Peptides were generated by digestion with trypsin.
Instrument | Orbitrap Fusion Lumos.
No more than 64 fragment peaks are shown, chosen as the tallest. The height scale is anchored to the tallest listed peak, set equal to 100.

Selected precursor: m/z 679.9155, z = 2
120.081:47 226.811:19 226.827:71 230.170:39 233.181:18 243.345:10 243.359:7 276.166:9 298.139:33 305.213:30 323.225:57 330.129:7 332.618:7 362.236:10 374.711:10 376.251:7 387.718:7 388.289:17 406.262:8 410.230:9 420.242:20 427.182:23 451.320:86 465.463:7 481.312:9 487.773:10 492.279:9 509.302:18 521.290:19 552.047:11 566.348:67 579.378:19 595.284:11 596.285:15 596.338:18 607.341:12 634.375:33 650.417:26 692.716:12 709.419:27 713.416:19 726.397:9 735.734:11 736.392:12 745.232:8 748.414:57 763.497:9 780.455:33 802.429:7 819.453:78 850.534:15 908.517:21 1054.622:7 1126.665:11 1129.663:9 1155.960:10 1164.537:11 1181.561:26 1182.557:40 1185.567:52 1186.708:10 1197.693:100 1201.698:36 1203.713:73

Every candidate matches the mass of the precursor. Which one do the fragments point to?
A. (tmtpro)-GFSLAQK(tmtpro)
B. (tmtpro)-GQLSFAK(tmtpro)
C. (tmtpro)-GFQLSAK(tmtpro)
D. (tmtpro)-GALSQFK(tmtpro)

A

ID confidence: 99%
Annotated peaks: 451.320 -> y1 | 120.081 -> imm F | 780.455 -> b5 | 305.213 -> tag ion | 709.419 -> b4 | 650.417 -> y3 | 908.517 -> b6 | 579.378 -> y2 | 596.338 -> b3 | 509.302 -> b2 | 850.534 -> y5 | 362.236 -> b1 | 763.497 -> y4 | 481.312 -> a2